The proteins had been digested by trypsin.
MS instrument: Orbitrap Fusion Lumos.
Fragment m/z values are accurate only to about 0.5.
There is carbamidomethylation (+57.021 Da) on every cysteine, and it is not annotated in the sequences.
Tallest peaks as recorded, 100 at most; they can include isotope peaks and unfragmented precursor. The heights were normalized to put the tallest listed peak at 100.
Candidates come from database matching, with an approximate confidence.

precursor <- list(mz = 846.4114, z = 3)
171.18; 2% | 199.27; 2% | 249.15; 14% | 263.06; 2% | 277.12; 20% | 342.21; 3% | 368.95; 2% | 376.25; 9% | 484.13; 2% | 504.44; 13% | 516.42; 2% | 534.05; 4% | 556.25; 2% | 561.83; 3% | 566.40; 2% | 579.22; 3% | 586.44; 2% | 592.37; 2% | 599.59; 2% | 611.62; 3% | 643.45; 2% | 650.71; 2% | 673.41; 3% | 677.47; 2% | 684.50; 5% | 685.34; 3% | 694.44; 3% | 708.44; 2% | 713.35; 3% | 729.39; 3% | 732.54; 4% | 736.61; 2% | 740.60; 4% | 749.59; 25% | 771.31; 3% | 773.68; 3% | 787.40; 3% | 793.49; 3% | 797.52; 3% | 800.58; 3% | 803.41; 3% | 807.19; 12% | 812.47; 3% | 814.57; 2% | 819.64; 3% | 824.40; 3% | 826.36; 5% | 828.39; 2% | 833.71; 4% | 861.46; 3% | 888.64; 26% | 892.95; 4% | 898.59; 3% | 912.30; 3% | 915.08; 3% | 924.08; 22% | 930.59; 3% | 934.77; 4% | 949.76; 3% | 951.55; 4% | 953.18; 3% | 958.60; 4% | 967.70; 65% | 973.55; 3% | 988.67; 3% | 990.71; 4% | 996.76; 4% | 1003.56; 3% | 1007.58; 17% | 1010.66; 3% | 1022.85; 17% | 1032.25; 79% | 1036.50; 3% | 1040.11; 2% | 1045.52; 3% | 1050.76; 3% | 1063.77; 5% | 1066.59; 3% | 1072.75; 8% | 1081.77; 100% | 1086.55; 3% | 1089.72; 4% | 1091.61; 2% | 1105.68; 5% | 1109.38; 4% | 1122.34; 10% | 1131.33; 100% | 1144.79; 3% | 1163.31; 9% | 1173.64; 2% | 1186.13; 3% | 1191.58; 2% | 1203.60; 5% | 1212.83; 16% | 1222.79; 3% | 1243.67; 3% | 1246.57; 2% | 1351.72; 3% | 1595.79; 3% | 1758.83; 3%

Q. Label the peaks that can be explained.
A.
* 1007.58 = y8
* 504.44 = y8++
* 749.59 = y12++
* 807.19 = y13++
* 888.64 = y14++
* 924.08 = y15++
* 967.70 = y16++
* 1032.25 = y17++
* 1081.77 = y18++
* 1131.33 = y19++
* 1212.83 = y20++
* 277.12 = b2
* 376.25 = b3
* 708.44 = b12++
* 1022.85 = y17-H2O++
* 1072.75 = y18-H2O++
* 249.15 = a2
* 1122.34 = y9 or y19-H2O++

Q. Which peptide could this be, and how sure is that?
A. IYVVESAYDEFVDAFVRETER
ID confidence: 99%
Next best: none